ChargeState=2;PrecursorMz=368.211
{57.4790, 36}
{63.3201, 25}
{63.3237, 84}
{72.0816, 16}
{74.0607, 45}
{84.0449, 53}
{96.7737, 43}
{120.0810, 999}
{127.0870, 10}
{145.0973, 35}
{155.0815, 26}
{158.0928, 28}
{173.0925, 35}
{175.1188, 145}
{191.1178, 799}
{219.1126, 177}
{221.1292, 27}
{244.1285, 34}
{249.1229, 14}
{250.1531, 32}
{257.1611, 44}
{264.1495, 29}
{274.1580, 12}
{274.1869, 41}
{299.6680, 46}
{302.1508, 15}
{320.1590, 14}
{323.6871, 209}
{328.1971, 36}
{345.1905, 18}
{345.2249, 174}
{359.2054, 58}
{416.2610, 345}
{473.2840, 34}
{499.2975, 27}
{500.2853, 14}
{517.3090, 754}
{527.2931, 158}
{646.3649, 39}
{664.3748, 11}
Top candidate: AFTAAVR
Confidence: 99%
Other candidates: none
Modifications: none | Molecular formula: C33H54N10O9 | Theoretical neutral mass: 734.4075 Da | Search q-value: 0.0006 | Measured neutral mass: 734.407 Da | Peptide ends: one end was not made by the enzyme
What each peak is: y1 +R at 175.1188, y2 +V at 274.1869, y3 +A at 345.2249, y4 +A at 416.2610, y5 +T at 517.3090, y6 +F at 664.3748, b2 +AF at 219.1126, b3 +T at 320.1590, y1-NH3 at 158.0928, y2-NH3 at 257.1611, y3-NH3 at 328.1971, y5-H2O at 499.2975, y5-NH3 at 500.2853, y5-H2O^2+ at 250.1531, y6-H2O at 646.3649, y6-H2O^2+ at 323.6871, b3-H2O at 302.1508, a2 at 191.1178, precursor-H2O^2+ at 359.2054, internal TA-CO at 145.0973, internal TA-H2O at 155.0815, internal TA at 173.0925, internal FT-CO at 221.1292, internal TAA at 244.1285, internal FT at 249.1229, imm. V at 72.0816, imm. T at 74.0607, imm. F at 120.0810

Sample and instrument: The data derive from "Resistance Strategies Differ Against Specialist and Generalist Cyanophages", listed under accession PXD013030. Conditions of this sample: organism: Synechococcus; treatment: cyanophage infection. Protease for the digest: trypsin. For these measurements the instrument was Q Exactive and fragmentation was done by HCD.